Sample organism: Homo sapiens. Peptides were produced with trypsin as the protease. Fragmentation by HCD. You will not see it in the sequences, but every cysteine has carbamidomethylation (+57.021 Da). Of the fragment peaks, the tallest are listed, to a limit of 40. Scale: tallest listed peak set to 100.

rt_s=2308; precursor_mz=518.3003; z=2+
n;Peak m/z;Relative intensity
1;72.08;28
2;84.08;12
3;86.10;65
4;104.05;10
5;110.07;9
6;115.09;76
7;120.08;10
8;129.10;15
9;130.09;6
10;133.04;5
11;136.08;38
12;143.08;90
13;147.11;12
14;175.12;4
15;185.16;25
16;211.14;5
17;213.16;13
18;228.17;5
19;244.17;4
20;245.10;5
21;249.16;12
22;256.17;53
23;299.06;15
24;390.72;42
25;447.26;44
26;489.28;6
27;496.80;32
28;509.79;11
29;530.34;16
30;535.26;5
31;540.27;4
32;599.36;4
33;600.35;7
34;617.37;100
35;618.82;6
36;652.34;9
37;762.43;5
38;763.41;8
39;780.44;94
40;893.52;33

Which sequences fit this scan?
[Carbamyl]-VLYSQRVK
Assignment confidence: high, 99%

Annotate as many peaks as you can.
147.11: y1
530.34: y4
617.37: y5
780.44: y6
390.72: y6++
893.52: y7
447.26: y7++
143.08: b1
256.17: b2
129.10: y1-H2O
130.09: y1-NH3
599.36: y5-H2O
600.35: y5-NH3
762.43: y6-H2O
763.41: y6-NH3
115.09: a1
228.17: a2
509.79: precursor-NH3++
535.26: YSQR internal
72.08: imm. V
84.08: imm. K-NH3
86.10: imm. L/I
136.08: imm. Y

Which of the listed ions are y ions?
y1, y4, y5, y6 and y7.

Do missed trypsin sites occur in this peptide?
1 (after R6).

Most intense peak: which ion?
mz=617.37; ion=y5; description=the last 5 residues (SQRVK), charge 1+

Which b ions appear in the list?
b1 and b2.